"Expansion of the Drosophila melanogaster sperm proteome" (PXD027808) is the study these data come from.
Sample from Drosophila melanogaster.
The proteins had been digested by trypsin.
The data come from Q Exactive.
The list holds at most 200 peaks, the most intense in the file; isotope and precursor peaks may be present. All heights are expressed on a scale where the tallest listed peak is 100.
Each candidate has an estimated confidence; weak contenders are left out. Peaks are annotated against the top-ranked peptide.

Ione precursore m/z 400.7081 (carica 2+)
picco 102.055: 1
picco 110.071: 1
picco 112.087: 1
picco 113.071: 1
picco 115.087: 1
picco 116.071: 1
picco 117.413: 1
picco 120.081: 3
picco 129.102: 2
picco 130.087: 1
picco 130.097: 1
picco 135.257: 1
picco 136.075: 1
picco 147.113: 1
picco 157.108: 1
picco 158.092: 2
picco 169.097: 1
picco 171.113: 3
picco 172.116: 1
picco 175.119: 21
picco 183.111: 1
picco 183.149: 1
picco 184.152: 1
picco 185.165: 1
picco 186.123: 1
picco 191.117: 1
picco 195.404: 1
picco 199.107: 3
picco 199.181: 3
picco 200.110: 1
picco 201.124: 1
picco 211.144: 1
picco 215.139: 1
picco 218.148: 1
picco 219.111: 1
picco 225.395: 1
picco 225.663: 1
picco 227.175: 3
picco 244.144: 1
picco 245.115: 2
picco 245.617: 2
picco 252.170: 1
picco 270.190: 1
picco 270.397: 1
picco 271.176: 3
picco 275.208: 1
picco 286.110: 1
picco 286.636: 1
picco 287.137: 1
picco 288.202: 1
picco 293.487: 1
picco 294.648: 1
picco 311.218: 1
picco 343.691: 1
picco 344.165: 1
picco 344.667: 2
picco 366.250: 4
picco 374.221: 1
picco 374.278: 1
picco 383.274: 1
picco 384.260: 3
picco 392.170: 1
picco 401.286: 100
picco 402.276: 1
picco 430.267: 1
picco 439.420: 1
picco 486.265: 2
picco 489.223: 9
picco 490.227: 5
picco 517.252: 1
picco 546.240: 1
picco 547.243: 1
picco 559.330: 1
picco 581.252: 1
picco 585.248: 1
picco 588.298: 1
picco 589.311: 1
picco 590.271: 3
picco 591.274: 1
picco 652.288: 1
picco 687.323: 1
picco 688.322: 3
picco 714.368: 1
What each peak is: 112.087 is Imm-R-17, 157.108 is y1-18, 158.092 is y1-17, 171.113 is int PT-28, 172.116 is int PT-28 isotope, 175.119 is y1, 183.149 is a2, 184.152 is a2 isotope, 199.107 is int PT, 200.110 is int PT isotope, 211.144 is b2, 245.115 is y4(2+), 286.636 is y5-18(2+), 344.165 is y6(2+), 392.170 is y3, 489.223 is y4, 490.227 is y4 isotope, 590.271 is y5, 591.274 is y5 isotope, 687.323 is y6
Sequences that fit:
1. IPTPGC[+57.0215]R (probable)
Mods: carbamidomethylation on C6 | Chemical formula: C33H57N11O10S | Calculated monoisotopic mass: 799.4011 Da | Precursor mass error: +0.7 ppm | Share of listed intensity explained: 27% | Bond coverage: 5 of 6 | Protein's organism: Drosophila melanogaster | Neutral mass: 799.402 Da | Stretches of unproven order: G5-C6